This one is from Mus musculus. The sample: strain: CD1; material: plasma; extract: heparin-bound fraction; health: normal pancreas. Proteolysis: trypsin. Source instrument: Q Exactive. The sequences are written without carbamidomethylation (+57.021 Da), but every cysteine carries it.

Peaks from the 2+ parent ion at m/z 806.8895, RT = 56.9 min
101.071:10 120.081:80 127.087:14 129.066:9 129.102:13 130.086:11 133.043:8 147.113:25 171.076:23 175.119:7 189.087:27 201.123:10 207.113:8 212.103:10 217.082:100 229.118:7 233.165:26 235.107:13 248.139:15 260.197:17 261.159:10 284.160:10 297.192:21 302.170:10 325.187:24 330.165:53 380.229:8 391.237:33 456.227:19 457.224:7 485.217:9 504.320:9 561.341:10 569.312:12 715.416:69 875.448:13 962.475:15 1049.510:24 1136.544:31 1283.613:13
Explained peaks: 147.113 y1, 260.197 y2, 391.237 y3, 504.320 y4, 561.341 y5, 715.416 y7, 875.448 y8, 962.475 y9, 1049.510 y10, 1136.544 y11, 1283.613 y12, 217.082 b2, 330.165 b3, 129.102 y1-H2O, 130.086 y1-NH3, 189.087 a2, 302.170 a3, 201.123 DL-CO internal, 207.113 FS-CO internal, 212.103 PGG internal, 229.118 DL internal, 233.165 LF-CO internal, 235.107 FS internal, 261.159 LF internal, 325.187 PGGI internal, 456.227 PGGIM internal, 569.312 PGGIML internal, 120.081 imm F, 133.043 imm C(cam)
Best match: TDLFSSSCPGGIMLK [very strong, 99%]
Modifications: only the fixed ones | Chemical formula: C69H113N17O23S2 | Error: +0.5 ppm | Explained intensity: 84% | Cleavages seen: 12 of 14 | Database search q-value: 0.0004 | Protein: Apolipoprotein M (Apom, Q9Z1R3) | Residues: 123-137 | Stretches of unproven order: T1-D2, P9-G10